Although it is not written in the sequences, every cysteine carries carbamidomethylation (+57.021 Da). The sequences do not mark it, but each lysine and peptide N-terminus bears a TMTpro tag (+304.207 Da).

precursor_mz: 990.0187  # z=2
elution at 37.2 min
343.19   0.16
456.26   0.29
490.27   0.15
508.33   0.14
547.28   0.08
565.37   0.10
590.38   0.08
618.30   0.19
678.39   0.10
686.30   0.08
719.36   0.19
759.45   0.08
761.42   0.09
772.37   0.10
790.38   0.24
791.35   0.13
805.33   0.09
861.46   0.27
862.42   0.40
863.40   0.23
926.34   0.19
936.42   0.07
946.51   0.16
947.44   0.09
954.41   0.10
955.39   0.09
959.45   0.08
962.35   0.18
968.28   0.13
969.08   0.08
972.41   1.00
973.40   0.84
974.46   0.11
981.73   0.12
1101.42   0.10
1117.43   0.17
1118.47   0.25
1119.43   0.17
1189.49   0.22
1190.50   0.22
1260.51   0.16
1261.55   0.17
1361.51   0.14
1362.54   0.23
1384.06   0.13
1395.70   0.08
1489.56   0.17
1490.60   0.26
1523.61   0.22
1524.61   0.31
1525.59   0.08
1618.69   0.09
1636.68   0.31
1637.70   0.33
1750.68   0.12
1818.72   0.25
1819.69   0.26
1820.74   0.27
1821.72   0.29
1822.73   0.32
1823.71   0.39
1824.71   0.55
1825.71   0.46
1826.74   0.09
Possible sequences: {"GQGATAAQQGGYEIPAR": "confident"}
Precursor mass error: +1.8 ppm | Backbone bonds with an ion: 10 of 16 | Taxon: Homo sapiens | Measured neutral mass: 1978.023 Da
Interpreted peaks: {"972.41": "b(8)-NH3 or y(9)-H2O", "862.42": "y(8)", "1637.70": "b(14) isotope", "1636.68": "b(14)", "456.26": "y(4)", "861.46": "b(7)", "1118.47": "y(10)", "790.38": "b(6)", "863.40": "y(8) isotope", "1523.61": "b(13)", "1189.49": "y(11)", "618.30": "b(4)", "719.36": "b(5)", "1489.56": "y(15)", "1119.43": "y(10) isotope", "1117.43": "b(9)", "343.19": "y(3)", "1260.51": "y(12)", "490.27": "b(2)", "1361.51": "y(13)", "791.35": "b(6) isotope", "772.37": "b(6)-H2O", "1101.42": "y(10)-NH3", "1618.69": "b(14)-H2O", "805.33": "y(7)", "547.28": "b(3)", "590.38": "a(4)"}

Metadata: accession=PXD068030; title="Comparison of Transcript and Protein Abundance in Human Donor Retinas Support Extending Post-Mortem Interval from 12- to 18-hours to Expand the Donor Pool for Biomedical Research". The sample was sourced from Homo sapiens. Sample conditions: material: retina (macular punch inferior to fovea); mixed in multiplex: post-mortem interval 12 h and 18 h, 7 donors; fraction: high pH fraction 20% acetonitrile. For digestion, trypsin was used. The instrument was Orbitrap Eclipse, and the fragmentation method was CID. Fragments were measured at unit resolution, so match them within 0.5 m/z.